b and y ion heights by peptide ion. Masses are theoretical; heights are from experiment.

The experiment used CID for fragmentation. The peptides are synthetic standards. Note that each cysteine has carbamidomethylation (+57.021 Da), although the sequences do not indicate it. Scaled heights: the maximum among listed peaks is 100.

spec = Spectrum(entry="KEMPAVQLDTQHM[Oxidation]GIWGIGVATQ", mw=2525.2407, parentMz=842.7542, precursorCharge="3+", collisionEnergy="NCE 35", mz=[248.124, 258.145, 279.141, 319.161, 389.185, 392.705, 418.230, 449.247, 475.251, 486.238, 557.275, 557.284, 588.335, 621.313, 643.322, 645.357, 656.344, 689.843, 707.351, 757.875, 763.361, 784.402, 791.871, 815.388, 831.436, 848.413, 871.930, 897.486, 935.959, 941.453, 944.520, 969.964, 985.494, 1001.541, 1012.513, 1021.012, 1026.506, 1055.016, 1069.539, 1104.551, 1113.561, 1135.059, 1140.069, 1148.577, 1190.593, 1199.580, 1241.620, 1285.636, 1378.678, 1514.742, 1629.769, 1695.819, 1742.853], intensity=[3, 1, 1, 5, 1, 1, 1, 1, 9, 1, 1, 1, 2, 1, 1, 7, 3, 1, 1, 3, 2, 2, 2, 14, 32, 5, 2, 1, 3, 32, 1, 12, 2, 1, 5, 1, 100, 20, 5, 94, 2, 3, 64, 1, 52, 3, 1, 1, 1, 1, 1, 1, 1], ann=["y2", "b2", "b5++", "y3", "b3", "b7++", "y4", "b8++", "y5", "b4", "b5", "b10++", "y6", "b11++", "y12++", "y7", "b6", "b12++", "y13++", "y14++", "b13++", "b7", "b14++", "y15++", "y8", "b15++", "y16++", "b8", "y17++", "b16++", "y9", "b17++", "y18++", "y10", "b9", "y19++", "b18++", "b19++", "y20++", "b20++", "b10", "y21++", "b21++", "y11", "b22++", "y22++", "b11", "y12", "b12", "y14", "y15", "b15", "y16"])

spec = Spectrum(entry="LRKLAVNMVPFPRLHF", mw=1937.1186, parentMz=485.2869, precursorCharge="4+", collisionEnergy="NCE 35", mz=[152.076, 166.086, 171.129, 191.448, 256.189, 270.192, 291.708, 303.145, 305.173, 309.525, 335.195, 338.196, 341.242, 342.548, 374.899, 381.876, 398.264, 398.287, 408.729, 416.229, 419.890, 452.913, 456.272, 457.256, 463.784, 506.790, 508.306, 511.371, 513.318, 546.001, 556.985, 561.844, 572.310, 572.330, 582.409, 591.687, 629.332, 635.379, 669.383, 678.866, 681.477, 714.384, 761.956, 795.520, 816.452, 818.498, 834.974, 913.504, 926.560, 1012.573, 1025.629, 1122.682, 1366.803], intensity=[1, 16, 2, 1, 1, 4, 6, 3, 3, 2, 10, 2, 21, 4, 15, 3, 17, 17, 5, 3, 4, 5, 8, 71, 34, 21, 12, 9, 100, 19, 1, 7, 14, 14, 47, 77, 14, 8, 56, 4, 20, 1, 2, 3, 4, 14, 1, 46, 3, 2, 6, 1, 1], ann=["y2++", "y1", "b4+++", "y4+++", "b4++", "b2", "b5++", "y2", "y7+++", "b8+++", "y5++", "y8+++", "b6++", "b9+++", "b10+++", "y9+++", "b7++", "b3", "y6++", "y3", "y10+++", "y11+++", "b12+++", "y7++", "b8++", "y8++", "b13+++", "b4", "b9++", "b14+++", "y14+++", "b10++", "y9++", "y4", "b5", "b15+++", "y10++", "b11++", "y5", "y11++", "b6", "y12++", "b13++", "b7", "y6", "b14++", "y14++", "y7", "b8", "y8", "b9", "b10", "b12"])

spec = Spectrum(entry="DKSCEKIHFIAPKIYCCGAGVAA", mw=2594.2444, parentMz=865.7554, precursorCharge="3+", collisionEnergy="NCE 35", mz=[244.129, 246.100, 260.160, 317.182, 331.161, 388.219, 431.210, 445.241, 491.192, 499.740, 573.274, 585.276, 605.271, 620.234, 629.816, 633.802, 665.335, 669.321, 725.863, 748.329, 765.302, 777.909, 799.397, 834.451, 867.926, 915.982, 924.468, 928.365, 995.997, 998.472, 1041.449, 1053.037, 1076.013, 1104.524, 1133.052, 1140.042, 1145.541, 1168.553, 1169.544, 1176.568, 1218.087, 1240.616, 1253.606, 1258.625, 1266.597, 1329.662, 1337.634, 1426.715, 1450.718, 1554.810, 1597.786, 1667.894], intensity=[1, 1, 1, 3, 1, 2, 2, 6, 3, 16, 19, 3, 9, 8, 59, 6, 88, 3, 12, 26, 15, 39, 15, 31, 1, 21, 5, 9, 22, 13, 7, 5, 20, 22, 12, 70, 5, 100, 24, 17, 66, 2, 3, 8, 15, 10, 8, 1, 2, 1, 2, 1], ann=["b2", "b4++", "y3", "y4", "b3", "y5", "b7++", "y6", "b4", "b8++", "b9++", "y11++", "y7", "b5", "b10++", "y12++", "b11++", "y13++", "y14++", "b6", "y8", "b13++", "y15++", "b14++", "y16++", "b15++", "y17++", "y9", "b16++", "b8", "y10", "y19++", "b17++", "b18++", "y20++", "b19++", "b9", "b20++", "y11", "y21++", "b21++", "y22++", "b22++", "b10", "y12", "b11", "y13", "b12", "y14", "b13", "y15", "b14"])

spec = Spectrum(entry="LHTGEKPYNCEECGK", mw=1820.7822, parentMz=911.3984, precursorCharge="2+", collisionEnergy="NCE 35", mz=[352.198, 364.165, 409.219, 448.665, 493.208, 538.262, 622.250, 642.771, 665.298, 666.357, 729.820, 782.281, 786.327, 838.346, 854.856, 896.324, 926.473, 1040.516, 1059.387, 1156.440, 1200.547, 1284.535, 1329.589, 1413.577, 1458.632, 1470.599, 1571.646, 1618.662], intensity=[6, 8, 1, 1, 7, 12, 2, 1, 2, 26, 1, 11, 60, 11, 14, 6, 6, 7, 3, 100, 1, 18, 8, 2, 7, 15, 18, 2], ann=["b3", "y3", "b4", "y7++", "y4", "b5", "y5", "y10++", "b11++", "b6", "b12++", "y6", "y13++", "b14++", "y14++", "y7", "b8", "b9", "y8", "y9", "b10", "y10", "b11", "y11", "b12", "y12", "y13", "b13"])

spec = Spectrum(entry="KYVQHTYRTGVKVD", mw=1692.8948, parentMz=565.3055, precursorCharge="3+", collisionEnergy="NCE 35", mz=[181.108, 196.121, 233.113, 259.153, 260.150, 292.166, 309.676, 328.679, 361.208, 379.203, 391.234, 460.277, 460.735, 469.259, 517.298, 519.293, 519.783, 538.785, 588.312, 589.309, 617.820, 618.346, 652.341, 656.352, 667.354, 701.875, 731.402, 757.399, 774.447, 780.936, 783.407, 920.462, 937.510, 1038.558, 1076.564, 1175.617, 1177.611, 1234.633, 1303.675, 1333.701], intensity=[1, 1, 4, 1, 1, 2, 1, 1, 2, 1, 2, 1, 1, 2, 2, 4, 4, 4, 8, 2, 1, 3, 6, 2, 11, 49, 40, 1, 12, 5, 100, 1, 1, 2, 1, 1, 1, 1, 1, 1], ann=["y3++", "b3++", "y2", "y5++", "b4++", "b2", "y6++", "b5++", "y3", "b6++", "b3", "y4", "b7++", "y8++", "y5", "b4", "y9++", "b8++", "y10++", "b9++", "b10++", "y6", "y11++", "b5", "b11++", "y12++", "b12++", "b6", "y7", "b13++", "y13++", "b7", "y8", "y9", "b8", "y10", "b9", "b10", "y11", "b11"])

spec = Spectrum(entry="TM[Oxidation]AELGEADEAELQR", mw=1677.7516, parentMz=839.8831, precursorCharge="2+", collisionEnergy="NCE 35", mz=[249.090, 303.178, 320.127, 416.262, 430.709, 449.170, 466.228, 545.304, 559.260, 562.254, 615.802, 616.341, 619.276, 680.323, 715.842, 745.384, 748.318, 789.359, 819.355, 860.411, 931.448, 934.382, 1060.491, 1063.425, 1117.512, 1134.462, 1230.596, 1263.505, 1359.639, 1376.589, 1430.676, 1504.647, 1577.711], intensity=[3, 7, 5, 22, 1, 17, 1, 27, 1, 21, 3, 21, 6, 1, 4, 19, 19, 3, 16, 36, 53, 13, 21, 11, 100, 11, 41, 17, 14, 8, 22, 7, 1], ann=["b2", "y2", "b3", "y3", "y7++", "b4", "y8++", "y4", "y10++", "b5", "y11++", "y5", "b6", "y12++", "y13++", "y6", "b7", "y14++", "b8", "y7", "y8", "b9", "y9", "b10", "y10", "b11", "y11", "b12", "y12", "b13", "y13", "b14", "y14"])

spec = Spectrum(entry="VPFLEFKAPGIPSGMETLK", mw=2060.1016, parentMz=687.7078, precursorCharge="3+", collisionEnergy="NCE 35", mz=[197.128, 260.197, 311.167, 344.197, 361.245, 383.194, 431.721, 457.281, 488.263, 490.287, 515.292, 516.773, 543.803, 565.300, 586.324, 600.345, 600.818, 621.328, 648.871, 664.866, 678.349, 733.392, 738.400, 765.381, 786.418, 802.921, 850.939, 859.463, 861.487, 862.434, 901.463, 932.524, 932.997, 975.518, 981.524, 1029.577, 1032.539, 1086.598, 1129.592, 1199.682, 1200.629, 1296.735, 1328.724, 1383.767, 1571.829], intensity=[1, 1, 1, 3, 3, 1, 100, 4, 5, 2, 1, 1, 4, 9, 37, 61, 61, 2, 3, 5, 10, 6, 11, 15, 3, 17, 13, 18, 4, 95, 2, 26, 26, 2, 7, 1, 2, 2, 6, 32, 22, 1, 1, 1, 1], ann=["b2", "y2", "y5++", "b3", "y3", "y7++", "y8++", "b4", "y9++", "y4", "b9++", "y10++", "b10++", "y11++", "b5", "b11++", "y12++", "y5", "b12++", "y13++", "y6", "b6", "y14++", "y7", "b15++", "y15++", "b16++", "y16++", "b7", "y8", "b17++", "b8", "y17++", "y9", "y18++", "b9", "y10", "b10", "y11", "b11", "y12", "b12", "y13", "b13", "b15"])